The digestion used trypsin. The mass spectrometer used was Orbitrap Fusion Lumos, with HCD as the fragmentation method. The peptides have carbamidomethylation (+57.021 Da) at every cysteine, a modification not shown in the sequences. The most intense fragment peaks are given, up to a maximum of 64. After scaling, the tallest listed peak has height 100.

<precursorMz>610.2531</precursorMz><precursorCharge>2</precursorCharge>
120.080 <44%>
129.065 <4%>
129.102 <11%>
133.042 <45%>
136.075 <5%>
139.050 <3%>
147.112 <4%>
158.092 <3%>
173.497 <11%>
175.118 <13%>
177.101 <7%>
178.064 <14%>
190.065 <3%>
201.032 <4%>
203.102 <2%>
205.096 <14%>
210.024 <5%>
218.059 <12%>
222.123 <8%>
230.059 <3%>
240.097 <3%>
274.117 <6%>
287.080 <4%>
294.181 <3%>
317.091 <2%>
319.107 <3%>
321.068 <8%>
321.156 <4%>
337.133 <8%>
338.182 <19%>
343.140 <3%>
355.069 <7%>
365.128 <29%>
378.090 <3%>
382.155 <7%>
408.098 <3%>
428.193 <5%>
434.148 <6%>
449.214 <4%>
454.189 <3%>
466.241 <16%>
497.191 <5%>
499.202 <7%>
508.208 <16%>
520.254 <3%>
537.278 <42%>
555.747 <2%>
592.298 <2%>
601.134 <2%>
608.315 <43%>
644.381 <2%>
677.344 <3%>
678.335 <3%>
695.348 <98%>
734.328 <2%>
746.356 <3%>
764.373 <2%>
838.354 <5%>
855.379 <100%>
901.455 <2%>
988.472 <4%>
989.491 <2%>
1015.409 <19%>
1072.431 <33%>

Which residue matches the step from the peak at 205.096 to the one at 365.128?
Observed difference: 160.032. Matching residue: cysteine (C) with carbamidomethylation. Residue mass: 160.031.

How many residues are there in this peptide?
10 residues long.

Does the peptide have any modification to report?
Modifications to report: none.

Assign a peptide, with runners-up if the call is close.
FGCCSAAQYR (confident)

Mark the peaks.
175.12 y(1), 338.18 y(2), 466.24 y(3), 537.28 y(4), 608.32 y(5), 695.35 y(6), 855.38 y(7), 428.19 y(7)(2+), 1015.41 y(8), 508.21 y(8)(2+), 1072.43 y(9), 205.10 b(2), 365.13 b(3), 158.09 y(1)-NH3, 321.16 y(2)-NH3, 449.21 y(3)-NH3, 520.25 y(4)-NH3, 838.35 y(7)-NH3, 499.20 y(8)-H2O(2+), 177.10 a(2), 337.13 a(3), 190.07 internal GC-CO, 218.06 internal GC, 319.11 internal CSA, 321.07 internal CC, 378.09 internal GCC, 408.10 internal CCS, 120.08 F immonium, 133.04 C(cam) immonium, 136.08 Y immonium